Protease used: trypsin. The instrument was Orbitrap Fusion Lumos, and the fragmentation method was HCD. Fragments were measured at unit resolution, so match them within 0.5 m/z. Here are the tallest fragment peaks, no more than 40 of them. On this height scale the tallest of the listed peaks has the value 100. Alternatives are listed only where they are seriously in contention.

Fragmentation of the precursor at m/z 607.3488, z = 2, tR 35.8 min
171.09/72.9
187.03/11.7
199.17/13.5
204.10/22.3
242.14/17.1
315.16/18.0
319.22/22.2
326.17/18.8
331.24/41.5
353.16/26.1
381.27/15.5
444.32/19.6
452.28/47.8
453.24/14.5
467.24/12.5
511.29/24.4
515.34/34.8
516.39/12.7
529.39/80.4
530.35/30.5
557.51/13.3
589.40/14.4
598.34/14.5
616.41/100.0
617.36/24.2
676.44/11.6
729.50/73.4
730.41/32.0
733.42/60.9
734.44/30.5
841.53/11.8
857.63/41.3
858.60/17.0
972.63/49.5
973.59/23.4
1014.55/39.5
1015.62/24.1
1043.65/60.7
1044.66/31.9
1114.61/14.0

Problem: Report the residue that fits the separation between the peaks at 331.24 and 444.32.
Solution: The two peaks differ by 113.08; this matches leucine or isoleucine (L/I), residue mass 113.08.

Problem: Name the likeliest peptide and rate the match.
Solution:
1) GIADQLTAIGVR, secure

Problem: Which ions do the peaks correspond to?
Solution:
b2 171.09
b3 242.14
y3 331.24
y4 444.32
b5-H2O 467.24
y5 515.34
y5 iso1 516.39
y6 616.41
y6 iso1 617.36
y7 729.50
y7 iso1 730.41
y8 857.63
y8 iso1 858.60
y9 972.63
y9 iso1 973.59
y10 1043.65
y10 iso1 1044.66